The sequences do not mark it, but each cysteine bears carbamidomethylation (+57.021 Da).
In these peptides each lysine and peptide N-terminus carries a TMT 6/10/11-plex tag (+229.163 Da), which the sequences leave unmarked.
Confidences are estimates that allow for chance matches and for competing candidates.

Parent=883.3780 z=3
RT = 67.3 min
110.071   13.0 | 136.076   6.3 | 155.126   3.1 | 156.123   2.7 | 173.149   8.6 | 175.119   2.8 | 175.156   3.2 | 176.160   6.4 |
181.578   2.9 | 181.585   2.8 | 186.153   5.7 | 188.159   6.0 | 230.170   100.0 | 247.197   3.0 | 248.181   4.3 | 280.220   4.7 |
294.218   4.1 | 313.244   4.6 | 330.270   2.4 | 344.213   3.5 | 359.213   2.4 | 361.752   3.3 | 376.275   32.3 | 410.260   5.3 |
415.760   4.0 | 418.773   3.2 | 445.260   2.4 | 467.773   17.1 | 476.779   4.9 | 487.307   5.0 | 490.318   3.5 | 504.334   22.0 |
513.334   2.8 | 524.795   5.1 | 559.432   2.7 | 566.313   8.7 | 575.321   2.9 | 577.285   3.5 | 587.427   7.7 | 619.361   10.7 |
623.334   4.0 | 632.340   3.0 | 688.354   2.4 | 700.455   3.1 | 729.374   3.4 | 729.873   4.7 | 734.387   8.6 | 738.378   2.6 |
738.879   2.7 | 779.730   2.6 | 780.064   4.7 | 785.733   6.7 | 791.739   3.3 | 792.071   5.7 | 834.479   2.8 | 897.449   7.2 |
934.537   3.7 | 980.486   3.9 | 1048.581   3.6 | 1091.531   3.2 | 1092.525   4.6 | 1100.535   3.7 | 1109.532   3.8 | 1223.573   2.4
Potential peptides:
1) KYS(ph)DNT(ph)NET(ph)YDDQK (very strong)
Mods: phosphorylation on S3, phosphorylation on T6 and phosphorylation on T9; Chemical formula: C95[13C]12H168N22[15N]3O46P3; Matched intensity: 58%; Cleavages seen: 6 of 13; Protein match: Uncharacterized protein PF3D7_0210200 (PF3D7_0210200, O96185); Measured neutral mass: 2647.112 Da; Stretches of unproven order: Y2-T9
Marked peaks: 136.076 [Imm-Y]; 230.170 [tag ion]; 294.218 [b1++]; 376.275 [y1]; 410.260 [b3-H3PO4++]; 467.773 [b4-H3PO4++]; 487.307 [y2-NH3]; 504.334 [y2]; 524.795 [b5-H3PO4++]; 559.432 [a1]; 587.427 [b1]; 619.361 [y3]; 734.387 [y4]; 897.449 [y5]; 934.537 [b4-H3PO4]; 980.486 [y6-H3PO4]; 1048.581 [b5-H3PO4]; 1109.532 [y7-H3PO4]; 1223.573 [y8-H3PO4]

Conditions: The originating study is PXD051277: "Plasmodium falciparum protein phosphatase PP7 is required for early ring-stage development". The sample analysed here came from Plasmodium falciparum 3D7. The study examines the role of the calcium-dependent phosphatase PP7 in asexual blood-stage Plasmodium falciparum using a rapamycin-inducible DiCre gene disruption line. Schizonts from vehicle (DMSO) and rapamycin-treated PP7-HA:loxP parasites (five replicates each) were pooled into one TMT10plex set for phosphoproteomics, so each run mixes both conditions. The sample: strain: 3D7 DiCre PP7-HA:loxP; material: schizonts (saponin-lysed parasite pellet); medium: RPMI 1640 with Albumax II in human erythrocytes; extract: SMOAC phosphopeptide enrichment, basic reversed-phase fractionation; tmt channels: vehicle (DMSO) vs rapamycin-induced PP7 disruption, 5 each; fraction: fraction 4. Proteolysis: trypsin. MS/MS on Orbitrap Eclipse, fragmentation by HCD.